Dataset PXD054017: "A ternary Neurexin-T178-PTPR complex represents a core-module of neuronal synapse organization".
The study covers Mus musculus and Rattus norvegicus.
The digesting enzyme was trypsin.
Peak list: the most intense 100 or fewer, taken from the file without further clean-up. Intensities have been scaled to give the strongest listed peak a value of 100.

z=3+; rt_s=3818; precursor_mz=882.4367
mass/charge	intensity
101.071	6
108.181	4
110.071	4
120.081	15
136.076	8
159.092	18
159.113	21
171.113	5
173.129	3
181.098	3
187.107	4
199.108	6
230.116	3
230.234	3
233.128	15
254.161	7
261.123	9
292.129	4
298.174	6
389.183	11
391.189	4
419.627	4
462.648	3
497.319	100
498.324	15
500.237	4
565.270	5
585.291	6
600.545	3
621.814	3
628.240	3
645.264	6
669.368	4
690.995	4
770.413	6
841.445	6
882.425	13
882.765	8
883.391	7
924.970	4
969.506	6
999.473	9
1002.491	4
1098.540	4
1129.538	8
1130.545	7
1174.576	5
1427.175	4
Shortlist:
#1 TPVDQTGVSGGVASFIC(+57.02)QATGDPRPK (probable, 90%)
Modified residues: carbamidomethylation on C17
Molecular formula: C112H181N33O39S
Error: -1.2 ppm
Explained intensity: 62%
Bond coverage: 12 of 25
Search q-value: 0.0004
Marked peaks: 101.071 imm(Q), 120.081 imm(F), 159.113 int(VS-28), 171.113 a(2), 181.098 b(2)-18, 187.107 int(VS), 199.108 b(2), 254.161 int(PR), 298.174 b(3), 497.319 y(4), 498.324 y(4) isotope, 565.270 y(10)(2+), 621.814 y(11)(2+), 669.368 y(6), 770.413 y(7), 841.445 y(8), 969.506 y(9), 999.473 b(11), 1002.491 y(20)(2+), 1098.540 b(12), 1129.538 y(10), 1130.545 y(10) isotope, 1174.576 y(23)(2+)